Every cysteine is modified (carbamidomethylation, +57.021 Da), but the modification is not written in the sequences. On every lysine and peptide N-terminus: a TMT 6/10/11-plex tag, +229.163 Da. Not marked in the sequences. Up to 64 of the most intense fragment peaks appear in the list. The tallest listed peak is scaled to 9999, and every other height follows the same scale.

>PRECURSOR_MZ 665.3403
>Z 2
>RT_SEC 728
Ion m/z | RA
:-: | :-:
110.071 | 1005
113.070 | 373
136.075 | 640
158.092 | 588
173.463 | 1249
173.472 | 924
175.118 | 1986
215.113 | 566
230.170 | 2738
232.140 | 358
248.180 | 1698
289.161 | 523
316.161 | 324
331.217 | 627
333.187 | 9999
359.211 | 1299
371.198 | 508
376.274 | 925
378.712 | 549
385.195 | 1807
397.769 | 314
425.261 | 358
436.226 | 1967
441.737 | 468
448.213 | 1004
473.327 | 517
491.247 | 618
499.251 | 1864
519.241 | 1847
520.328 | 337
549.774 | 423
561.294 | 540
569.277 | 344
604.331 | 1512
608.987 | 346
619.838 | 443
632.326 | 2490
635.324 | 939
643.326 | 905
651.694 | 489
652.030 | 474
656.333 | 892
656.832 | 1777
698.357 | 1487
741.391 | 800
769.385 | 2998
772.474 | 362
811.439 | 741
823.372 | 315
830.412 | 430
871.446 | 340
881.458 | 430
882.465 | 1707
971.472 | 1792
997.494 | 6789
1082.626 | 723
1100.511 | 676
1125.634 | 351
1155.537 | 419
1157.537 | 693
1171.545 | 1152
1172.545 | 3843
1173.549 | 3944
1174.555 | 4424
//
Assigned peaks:
175.118,y1
232.140,y2
333.187,y3
448.213,y4
561.294,y5
698.357,y6
811.439,y7
971.472,y8
359.211,b1
519.241,b2
632.326,b3
769.385,b4
385.195,b4++
882.465,b5
441.737,b5++
997.494,b6
499.251,b6++
549.774,b7++
158.092,y1-NH3
215.113,y2-NH3
316.161,y3-NH3
569.277,b8-H2O++
331.217,a1
491.247,a2
604.331,a3
741.391,a4
656.333,p-H2O++
656.832,p-NH3++
110.071,immonium H
230.170,tag ion
Best match: ECIHIDTGR (prob. 0.99)
Matched intensity: 61%; Cleavages seen: 8 of 8; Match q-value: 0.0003; From protein: Calcium/calmodulin dependent protein kinase-like protein (CTHT_0016150, G0S266); Taxon: Chaetomium thermophilum; Measured neutral mass: 1328.666 Da; Residues the ladder does not order: none

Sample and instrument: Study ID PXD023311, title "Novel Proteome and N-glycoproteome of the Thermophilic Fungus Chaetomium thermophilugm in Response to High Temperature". The sample was sourced from Thermochaetoides thermophila. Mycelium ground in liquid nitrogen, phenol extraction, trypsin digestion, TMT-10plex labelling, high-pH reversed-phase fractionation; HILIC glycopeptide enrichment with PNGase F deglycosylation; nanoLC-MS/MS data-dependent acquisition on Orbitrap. Sample details: strain: CGMCC 3.17990; material: mycelium; medium: CCM medium; time: 3 days growth; temperature: 30, 50 and 55 °C mixed in one TMT set; fraction: 8. The proteins underwent trypsin digestion. Fragmentation was carried out by HCD, with Q Exactive Plus as the instrument.